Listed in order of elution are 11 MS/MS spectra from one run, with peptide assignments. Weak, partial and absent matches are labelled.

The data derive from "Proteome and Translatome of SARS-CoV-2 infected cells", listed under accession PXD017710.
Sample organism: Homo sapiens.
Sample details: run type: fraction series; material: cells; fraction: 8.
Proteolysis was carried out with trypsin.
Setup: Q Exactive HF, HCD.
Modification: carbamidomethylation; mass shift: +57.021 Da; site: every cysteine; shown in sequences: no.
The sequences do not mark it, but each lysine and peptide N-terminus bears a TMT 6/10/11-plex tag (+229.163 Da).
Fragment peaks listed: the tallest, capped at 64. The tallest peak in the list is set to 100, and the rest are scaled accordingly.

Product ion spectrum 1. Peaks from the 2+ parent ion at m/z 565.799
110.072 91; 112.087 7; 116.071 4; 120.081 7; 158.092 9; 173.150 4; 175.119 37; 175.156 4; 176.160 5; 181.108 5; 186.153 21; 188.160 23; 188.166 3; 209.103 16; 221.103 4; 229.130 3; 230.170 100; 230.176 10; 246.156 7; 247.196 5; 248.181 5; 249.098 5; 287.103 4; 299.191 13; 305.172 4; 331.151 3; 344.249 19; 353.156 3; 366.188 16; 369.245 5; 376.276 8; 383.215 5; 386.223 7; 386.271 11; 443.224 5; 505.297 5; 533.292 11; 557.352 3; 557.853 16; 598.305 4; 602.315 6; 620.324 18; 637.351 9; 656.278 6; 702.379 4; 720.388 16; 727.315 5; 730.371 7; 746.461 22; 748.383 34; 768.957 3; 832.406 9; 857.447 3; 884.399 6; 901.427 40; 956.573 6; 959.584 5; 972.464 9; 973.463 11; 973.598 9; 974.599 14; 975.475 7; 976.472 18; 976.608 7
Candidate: S(-h2o)SFSQHAR
Posterior probability: 0.90
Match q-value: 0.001
Fragment annotation:
* 175.119 = y1
* 246.156 = y2
* 383.215 = y3
* 598.305 = y5
* 832.406 = y7
* 299.191 = b1
* 386.223 = b2
* 533.292 = b3
* 620.324 = b4
* 748.383 = b5
* 443.224 = b6^2
* 158.092 = y1-17
* 229.130 = y2-17
* 366.188 = y3-17
* 602.315 = b4-18
* 730.371 = b5-18
* 505.297 = a3
* 720.388 = a5
* 353.156 = internal-SQH
* 110.072 = immonium H
* 112.087 = immonium R-17
* 120.081 = immonium F
* 230.170 = tag ion

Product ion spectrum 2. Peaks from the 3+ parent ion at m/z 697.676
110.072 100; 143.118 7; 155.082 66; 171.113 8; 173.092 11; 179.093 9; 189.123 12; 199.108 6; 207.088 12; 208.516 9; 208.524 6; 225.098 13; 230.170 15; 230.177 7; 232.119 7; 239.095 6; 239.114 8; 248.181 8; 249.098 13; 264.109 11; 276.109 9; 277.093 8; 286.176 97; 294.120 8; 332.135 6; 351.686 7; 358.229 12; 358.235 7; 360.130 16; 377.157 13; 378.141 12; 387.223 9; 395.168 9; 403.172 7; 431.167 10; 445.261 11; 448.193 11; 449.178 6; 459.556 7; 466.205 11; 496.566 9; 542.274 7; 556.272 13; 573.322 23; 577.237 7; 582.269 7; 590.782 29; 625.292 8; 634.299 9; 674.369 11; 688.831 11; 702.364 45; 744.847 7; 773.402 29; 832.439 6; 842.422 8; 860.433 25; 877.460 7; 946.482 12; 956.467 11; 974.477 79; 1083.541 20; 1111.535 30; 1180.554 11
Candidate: unidentified

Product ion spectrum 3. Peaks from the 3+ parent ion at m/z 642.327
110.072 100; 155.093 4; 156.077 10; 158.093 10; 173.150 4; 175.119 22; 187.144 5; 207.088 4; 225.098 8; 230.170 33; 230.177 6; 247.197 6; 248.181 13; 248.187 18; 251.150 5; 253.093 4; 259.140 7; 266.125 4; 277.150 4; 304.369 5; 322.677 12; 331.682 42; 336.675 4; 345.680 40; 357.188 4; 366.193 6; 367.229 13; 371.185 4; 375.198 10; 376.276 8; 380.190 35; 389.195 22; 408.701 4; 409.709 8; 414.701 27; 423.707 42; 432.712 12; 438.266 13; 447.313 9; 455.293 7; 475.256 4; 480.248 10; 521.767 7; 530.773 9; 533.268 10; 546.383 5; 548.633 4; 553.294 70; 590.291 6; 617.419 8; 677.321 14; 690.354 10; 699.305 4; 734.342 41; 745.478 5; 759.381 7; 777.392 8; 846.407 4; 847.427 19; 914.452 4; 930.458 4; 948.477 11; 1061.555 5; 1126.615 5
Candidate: HADHSSLTLGSGS(-h2o)STTR
Posterior probability: 0.40
Competing matches: HADHSSLTLGSGSS(-h2o)TTR 0.40; HADHSSLTLGSGSST(-h2o)TR 0.10
Localization is not certain.
Fragment annotation under the best match:
* 175.119 = y1
* 533.268 = y5
* 590.291 = y6
* 677.321 = y7
* 734.342 = y8
* 847.427 = y9
* 948.477 = y10
* 1061.555 = y11
* 367.229 = b1
* 438.266 = b2
* 553.294 = b3
* 277.150 = b3^2
* 690.354 = b4
* 345.680 = b4^2
* 777.392 = b5
* 389.195 = b5^2
* 432.712 = b6^2
* 158.093 = y1-17
* 259.140 = y2-17
* 930.458 = y10-18
* 336.675 = b4-18^2
* 380.190 = b5-18^2
* 846.407 = b6-18
* 423.707 = b6-18^2
* 480.248 = b7-18^2
* 530.773 = b8-18^2
* 207.088 = internal-HS-18
* 225.098 = internal-HS
* 253.093 = internal-DH
* 110.072 = immonium H
* 230.170 = tag ion

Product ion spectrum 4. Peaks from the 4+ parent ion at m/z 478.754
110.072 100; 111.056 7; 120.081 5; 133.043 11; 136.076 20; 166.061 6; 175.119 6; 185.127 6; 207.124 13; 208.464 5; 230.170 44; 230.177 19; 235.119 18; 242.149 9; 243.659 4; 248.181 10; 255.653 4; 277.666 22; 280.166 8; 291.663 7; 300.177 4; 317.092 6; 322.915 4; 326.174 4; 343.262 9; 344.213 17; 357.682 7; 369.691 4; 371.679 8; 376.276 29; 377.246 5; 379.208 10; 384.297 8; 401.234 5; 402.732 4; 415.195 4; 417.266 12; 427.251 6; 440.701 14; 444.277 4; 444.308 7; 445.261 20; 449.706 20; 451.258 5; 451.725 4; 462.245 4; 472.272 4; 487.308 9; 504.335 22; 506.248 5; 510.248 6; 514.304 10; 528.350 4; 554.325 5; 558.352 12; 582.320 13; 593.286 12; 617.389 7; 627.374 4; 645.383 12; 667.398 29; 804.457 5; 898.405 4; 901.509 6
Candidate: NTHCSS(-h2o)LPHYQK
Posterior probability: 0.75
Competing matches: NTHCS(-h2o)SLPHYQK 0.15
Localization is not certain.
Fragment annotation under the best match:
* 376.276 = y1
* 504.335 = y2
* 667.398 = y3
* 804.457 = y4
* 402.732 = y4^2
* 901.509 = y5
* 451.258 = y5^2
* 344.213 = b1
* 445.261 = b2
* 582.320 = b3
* 291.663 = b3^2
* 371.679 = b4^2
* 415.195 = b5^2
* 898.405 = b6
* 449.706 = b6^2
* 506.248 = b7^2
* 487.308 = y2-17
* 427.251 = b2-18
* 440.701 = b6-18^2
* 417.266 = a2
* 554.325 = a3
* 207.124 = internal-PH-28
* 235.119 = internal-PH
* 280.166 = internal-S(-h2o)LP
* 317.092 = internal-CSS(-h2o)
* 110.072 = immonium H
* 133.043 = immonium C(cam)
* 136.076 = immonium Y
* 230.170 = tag ion

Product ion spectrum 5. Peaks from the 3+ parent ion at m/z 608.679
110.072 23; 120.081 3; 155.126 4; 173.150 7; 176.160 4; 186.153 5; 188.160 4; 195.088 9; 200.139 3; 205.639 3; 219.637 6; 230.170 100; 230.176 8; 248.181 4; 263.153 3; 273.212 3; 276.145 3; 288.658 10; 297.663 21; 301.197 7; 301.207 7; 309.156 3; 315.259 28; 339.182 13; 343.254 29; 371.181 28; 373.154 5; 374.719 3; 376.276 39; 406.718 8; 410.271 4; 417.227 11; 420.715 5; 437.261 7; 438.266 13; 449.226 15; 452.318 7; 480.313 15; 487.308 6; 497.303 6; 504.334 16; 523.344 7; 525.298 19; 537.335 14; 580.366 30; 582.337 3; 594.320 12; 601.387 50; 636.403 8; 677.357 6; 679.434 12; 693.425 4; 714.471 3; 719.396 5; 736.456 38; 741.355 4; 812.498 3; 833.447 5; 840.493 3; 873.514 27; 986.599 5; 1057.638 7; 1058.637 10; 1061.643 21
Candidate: AHSS(-h2o)M(ox)VGVNLPQK
Posterior probability: 0.90
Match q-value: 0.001
Fragment annotation:
* 376.276 = y1
* 504.334 = y2
* 601.387 = y3
* 301.197 = y3^2
* 714.471 = y4
* 301.207 = b1
* 438.266 = b2
* 219.637 = b2^2
* 525.298 = b3
* 263.153 = b3^2
* 594.320 = b4
* 297.663 = b4^2
* 741.355 = b5
* 371.181 = b5^2
* 420.715 = b6^2
* 449.226 = b7^2
* 487.308 = y2-17
* 288.658 = b4-18^2
* 677.357 = b5-64
* 833.447 = b7-64
* 273.212 = a1
* 410.271 = a2
* 497.303 = a3
* 373.154 = internal-S(-h2o)M(ox)VG
* 110.072 = immonium H
* 230.170 = tag ion

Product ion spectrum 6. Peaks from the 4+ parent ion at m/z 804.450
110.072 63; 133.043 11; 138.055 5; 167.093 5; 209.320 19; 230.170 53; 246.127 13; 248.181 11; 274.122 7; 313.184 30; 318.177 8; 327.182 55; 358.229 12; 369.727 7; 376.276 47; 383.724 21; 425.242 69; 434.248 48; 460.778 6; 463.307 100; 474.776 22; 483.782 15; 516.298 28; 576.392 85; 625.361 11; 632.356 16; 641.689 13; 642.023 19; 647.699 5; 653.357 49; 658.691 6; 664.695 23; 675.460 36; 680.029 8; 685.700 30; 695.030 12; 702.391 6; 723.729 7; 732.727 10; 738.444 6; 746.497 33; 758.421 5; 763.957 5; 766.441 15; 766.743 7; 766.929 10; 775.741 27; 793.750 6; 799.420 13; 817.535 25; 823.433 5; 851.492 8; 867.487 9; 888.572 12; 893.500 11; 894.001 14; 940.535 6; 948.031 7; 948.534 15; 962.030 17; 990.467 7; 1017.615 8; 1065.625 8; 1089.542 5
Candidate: QGTHITVVSHSRPVGHCLEAAAVLSK isolated at M+2
Posterior probability: 0.99
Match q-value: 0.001
Fragment annotation:
* 376.276 = y1
* 463.307 = y2
* 576.392 = y3
* 675.460 = y4
* 746.497 = y5
* 817.535 = y6
* 888.572 = y7
* 1017.615 = y8
* 642.023 = y16^3
* 358.229 = b1
* 516.298 = b3
* 653.357 = b4
* 327.182 = b4^2
* 766.441 = b5
* 383.724 = b5^2
* 867.487 = b6
* 434.248 = b6^2
* 483.782 = b7^2
* 1065.625 = b8
* 766.929 = b12^2
* 893.500 = b15^2
* 962.030 = b16^2
* 641.689 = b16^3
* 695.030 = b17^3
* 732.727 = b18^3
* 775.741 = b19^3
* 799.420 = b20^3
* 318.177 = b4-18^2
* 425.242 = b6-18^2
* 474.776 = b7-18^2
* 758.421 = b12-17^2
* 625.361 = a4
* 738.444 = a5
* 246.127 = internal-CL-28
* 274.122 = internal-CL
* 313.184 = internal-AAAV
* 110.072 = immonium H
* 133.043 = immonium C(cam)
* 230.170 = tag ion
* 894.001 = b15^2 iso1

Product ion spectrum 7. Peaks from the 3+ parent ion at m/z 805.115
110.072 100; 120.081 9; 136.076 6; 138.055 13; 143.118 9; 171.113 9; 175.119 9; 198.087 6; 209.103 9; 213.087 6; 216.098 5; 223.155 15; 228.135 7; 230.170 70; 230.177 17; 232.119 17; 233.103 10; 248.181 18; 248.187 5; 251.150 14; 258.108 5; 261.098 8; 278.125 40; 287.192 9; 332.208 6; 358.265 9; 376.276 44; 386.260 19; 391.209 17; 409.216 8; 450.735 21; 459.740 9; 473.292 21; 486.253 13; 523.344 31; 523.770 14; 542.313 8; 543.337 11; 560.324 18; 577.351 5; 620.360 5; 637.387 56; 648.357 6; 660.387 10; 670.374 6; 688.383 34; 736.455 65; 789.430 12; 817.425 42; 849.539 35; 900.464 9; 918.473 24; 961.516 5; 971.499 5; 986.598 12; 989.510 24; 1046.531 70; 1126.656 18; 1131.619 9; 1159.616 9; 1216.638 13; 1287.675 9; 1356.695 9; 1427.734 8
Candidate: GVSSQETAGIGAS(-h2o)AHLVNFK
Posterior probability: 0.90
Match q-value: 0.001
Fragment annotation:
* 376.276 = y1
* 523.344 = y2
* 637.387 = y3
* 736.455 = y4
* 849.539 = y5
* 986.598 = y6
* 1126.656 = y8
* 287.192 = b1
* 386.260 = b2
* 473.292 = b3
* 560.324 = b4
* 688.383 = b5
* 817.425 = b6
* 918.473 = b7
* 989.510 = b8
* 1046.531 = b9
* 1159.616 = b10
* 1216.638 = b11
* 1287.675 = b12
* 1356.695 = b13
* 1427.734 = b14
* 620.360 = y3-17
* 542.313 = b4-18
* 670.374 = b5-18
* 900.464 = b7-18
* 971.499 = b8-18
* 358.265 = a2
* 660.387 = a5
* 789.430 = a6
* 961.516 = a8
* 1131.619 = a10
* 143.118 = internal-GI-28
* 171.113 = internal-GI
* 198.087 = internal-GAS(-h2o)
* 209.103 = internal-AH
* 216.098 = internal-SQ
* 223.155 = internal-HL-28
* 228.135 = internal-GIG
* 251.150 = internal-HL
* 258.108 = internal-QE
* 278.125 = internal-S(-h2o)AH
* 391.209 = internal-S(-h2o)AHL
* 110.072 = immonium H
* 120.081 = immonium F
* 230.170 = tag ion

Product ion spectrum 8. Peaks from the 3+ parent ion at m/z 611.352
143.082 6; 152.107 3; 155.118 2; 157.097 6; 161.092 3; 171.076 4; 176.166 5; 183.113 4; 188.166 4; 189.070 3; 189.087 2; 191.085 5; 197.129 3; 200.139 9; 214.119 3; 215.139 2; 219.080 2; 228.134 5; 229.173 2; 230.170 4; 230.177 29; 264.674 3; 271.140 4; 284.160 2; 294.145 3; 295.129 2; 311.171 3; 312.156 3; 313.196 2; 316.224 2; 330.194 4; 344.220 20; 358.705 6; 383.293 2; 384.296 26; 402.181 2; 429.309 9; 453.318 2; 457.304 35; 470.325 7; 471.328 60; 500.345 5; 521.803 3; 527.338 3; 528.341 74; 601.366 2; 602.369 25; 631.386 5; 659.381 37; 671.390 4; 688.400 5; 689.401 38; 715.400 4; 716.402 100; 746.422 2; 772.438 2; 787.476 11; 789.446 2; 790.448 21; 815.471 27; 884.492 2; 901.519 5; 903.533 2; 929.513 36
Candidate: no reliable match

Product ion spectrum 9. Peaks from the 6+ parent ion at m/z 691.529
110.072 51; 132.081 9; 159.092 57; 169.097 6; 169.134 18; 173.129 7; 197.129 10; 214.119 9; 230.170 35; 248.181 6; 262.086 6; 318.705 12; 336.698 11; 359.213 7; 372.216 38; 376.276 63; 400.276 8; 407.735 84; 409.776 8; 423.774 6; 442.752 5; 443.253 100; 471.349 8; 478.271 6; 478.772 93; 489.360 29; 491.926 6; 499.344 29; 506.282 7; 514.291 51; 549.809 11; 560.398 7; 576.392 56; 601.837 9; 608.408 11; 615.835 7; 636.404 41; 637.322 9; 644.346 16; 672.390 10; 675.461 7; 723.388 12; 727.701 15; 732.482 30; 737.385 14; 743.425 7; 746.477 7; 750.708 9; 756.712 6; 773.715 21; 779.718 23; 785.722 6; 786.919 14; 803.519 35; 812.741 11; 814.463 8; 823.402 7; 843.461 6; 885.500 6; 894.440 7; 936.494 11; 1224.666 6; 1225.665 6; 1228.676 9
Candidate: LGVHPLSCHGWVLGEHGDSSVPVWSGM(ox)NVAGVSLK isolated at M+1
Posterior probability: 0.95
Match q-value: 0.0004
Fragment annotation:
* 376.276 = y1
* 489.360 = y2
* 576.392 = y3
* 675.461 = y4
* 732.482 = y5
* 803.519 = y6
* 400.276 = b2
* 499.344 = b3
* 636.404 = b4
* 318.705 = b4^2
* 423.774 = b6^2
* 615.835 = b9^2
* 644.346 = b10^2
* 737.385 = b11^2
* 491.926 = b11^3
* 786.919 = b12^2
* 843.461 = b13^2
* 936.494 = b15^2
* 727.701 = b18^3
* 756.712 = b19^3
* 785.722 = b20^3
* 601.837 = y10-18^2
* 471.349 = a3
* 608.408 = a4
* 169.134 = internal-VP-28
* 197.129 = internal-VP
* 214.119 = internal-NV
* 262.086 = internal-M(ox)N
* 110.072 = immonium H
* 159.092 = immonium W
* 230.170 = tag ion

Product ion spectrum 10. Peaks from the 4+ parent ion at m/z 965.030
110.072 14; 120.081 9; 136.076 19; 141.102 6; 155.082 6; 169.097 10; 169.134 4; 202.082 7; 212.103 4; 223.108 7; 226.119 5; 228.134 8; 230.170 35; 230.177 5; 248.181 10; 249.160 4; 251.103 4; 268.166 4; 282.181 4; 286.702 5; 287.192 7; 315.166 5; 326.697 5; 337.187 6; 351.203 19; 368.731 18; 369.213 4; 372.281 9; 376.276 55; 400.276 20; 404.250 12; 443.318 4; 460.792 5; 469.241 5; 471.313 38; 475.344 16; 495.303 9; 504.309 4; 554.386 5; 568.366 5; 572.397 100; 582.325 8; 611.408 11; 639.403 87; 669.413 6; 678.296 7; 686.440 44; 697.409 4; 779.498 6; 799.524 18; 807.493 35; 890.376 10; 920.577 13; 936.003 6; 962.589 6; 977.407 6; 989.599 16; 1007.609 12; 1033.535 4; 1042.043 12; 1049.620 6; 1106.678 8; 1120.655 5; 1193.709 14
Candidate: GIAPAPALSVSPQNNHSPDPGLSNLAASYLNPVK isolated at M+2
Posterior probability: 0.98
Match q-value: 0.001
Fragment annotation:
* 376.276 = y1
* 475.344 = y2
* 572.397 = y3
* 286.702 = y3^2
* 686.440 = y4
* 799.524 = y5
* 962.589 = y6
* 1049.620 = y7
* 1120.655 = y8
* 287.192 = b1
* 400.276 = b2
* 471.313 = b3
* 568.366 = b4
* 639.403 = b5
* 807.493 = b7
* 920.577 = b8
* 1007.609 = b9
* 1106.678 = b10
* 1193.709 = b11
* 936.003 = b17^2
* 1042.043 = b19^2
* 554.386 = y3-18
* 669.413 = y4-17
* 989.599 = b9-18
* 1033.535 = b19-17^2
* 372.281 = a2
* 443.318 = a3
* 611.408 = a5
* 779.498 = a7
* 141.102 = internal-AP-28
* 155.082 = internal-PG
* 169.097 = internal-AP
* 202.082 = internal-SN
* 212.103 = internal-NP
* 223.108 = internal-SY-28
* 226.119 = internal-PQ
* 228.134 = internal-NL
* 251.103 = internal-SY
* 268.166 = internal-PGL
* 282.181 = internal-IAP
* 315.166 = internal-LSN
* 337.187 = internal-APAP
* 369.213 = internal-PALS
* 469.241 = internal-PGLSN
* 582.325 = internal-PGLSNL
* 678.296 = internal-PQNNHS
* 110.072 = immonium H
* 136.076 = immonium Y
* 230.170 = tag ion

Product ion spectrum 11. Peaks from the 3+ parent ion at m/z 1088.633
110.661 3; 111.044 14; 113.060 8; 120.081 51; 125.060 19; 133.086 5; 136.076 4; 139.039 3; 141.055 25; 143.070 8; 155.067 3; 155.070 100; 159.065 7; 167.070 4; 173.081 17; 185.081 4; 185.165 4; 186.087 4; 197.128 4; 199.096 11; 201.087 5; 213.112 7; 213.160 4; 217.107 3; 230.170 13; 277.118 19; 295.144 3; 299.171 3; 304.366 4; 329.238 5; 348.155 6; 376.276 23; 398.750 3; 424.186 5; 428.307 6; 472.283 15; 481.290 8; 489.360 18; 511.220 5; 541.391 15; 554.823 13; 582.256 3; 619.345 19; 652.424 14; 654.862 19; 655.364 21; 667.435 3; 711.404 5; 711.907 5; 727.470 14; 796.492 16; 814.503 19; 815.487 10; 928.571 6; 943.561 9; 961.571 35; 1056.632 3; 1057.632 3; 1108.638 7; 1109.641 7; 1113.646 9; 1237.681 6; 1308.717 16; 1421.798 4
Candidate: VVLWSFFEALVLVAMTLGQIYYLK isolated at M+2
Posterior probability: 0.99
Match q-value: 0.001
Fragment annotation:
* 376.276 = y1
* 489.360 = y2
* 652.424 = y3
* 815.487 = y4
* 928.571 = y5
* 1056.632 = y6
* 1113.646 = y7
* 329.238 = b1
* 428.307 = b2
* 541.391 = b3
* 727.470 = b4
* 814.503 = b5
* 961.571 = b6
* 1108.638 = b7
* 1237.681 = b8
* 1308.717 = b9
* 1421.798 = b10
* 796.492 = b5-18
* 943.561 = b6-18
* 299.171 = internal-LGQ
* 348.155 = internal-FEA
* 424.186 = internal-FFE
* 511.220 = internal-SFFE
* 120.081 = immonium F
* 136.076 = immonium Y
* 230.170 = tag ion
* 1057.632 = y6 iso1
* 1109.641 = b7 iso1